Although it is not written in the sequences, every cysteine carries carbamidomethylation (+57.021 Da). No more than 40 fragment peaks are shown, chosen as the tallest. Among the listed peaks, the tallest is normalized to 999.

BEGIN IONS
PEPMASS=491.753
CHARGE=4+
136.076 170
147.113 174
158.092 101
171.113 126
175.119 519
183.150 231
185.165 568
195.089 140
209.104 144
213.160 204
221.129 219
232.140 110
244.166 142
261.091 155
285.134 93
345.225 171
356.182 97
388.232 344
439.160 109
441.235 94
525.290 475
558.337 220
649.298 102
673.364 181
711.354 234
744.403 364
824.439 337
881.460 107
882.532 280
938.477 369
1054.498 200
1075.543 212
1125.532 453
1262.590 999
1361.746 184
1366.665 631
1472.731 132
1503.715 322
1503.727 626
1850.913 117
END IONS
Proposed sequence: IVTFHGAYHGHADNVLGR, 99%
PTMs: none | Elemental formula: C88H130N28O24 | Calculated monoisotopic mass: 1962.9813 Da | Bonds covered: 13 of 17 | Protein match: Linear gramicidin synthase subunit B (lgrB1, A0ABY3YSQ8) | Position in protein: 226-243 | Protein's organism: Streptomyces rimosus | Measured neutral mass: 1962.983 Da | Order not fixed by the main ion series: T3-F4, G6-Y8, N14-V15
Ions assigned:
- y13, 1366.665
- a2, 185.165
- y1, 175.119
- y9, 938.477
- y7, 744.403
- y14, 1503.715
- y5, 558.337
- y10, 1075.543
- b2, 213.160
- y6, 673.364
- y3, 345.225
- immonium Y, 136.076
- int(HA), 209.104
- int(HG), 195.089
- int(LG), 171.113
- y17, 1850.913
- y2, 232.140
- y8, 881.460
- y1-NH3, 158.092
- y8²⁺, 441.235
- int(FH), 285.134

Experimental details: Source species: Streptomyces rimosus subsp. rimosus. Conditions of this sample: material: cells. Peptides were generated by digestion with trypsin. MS instrument: Q Exactive HF. Charge deconvolution was applied to those fragments whose charge was readable.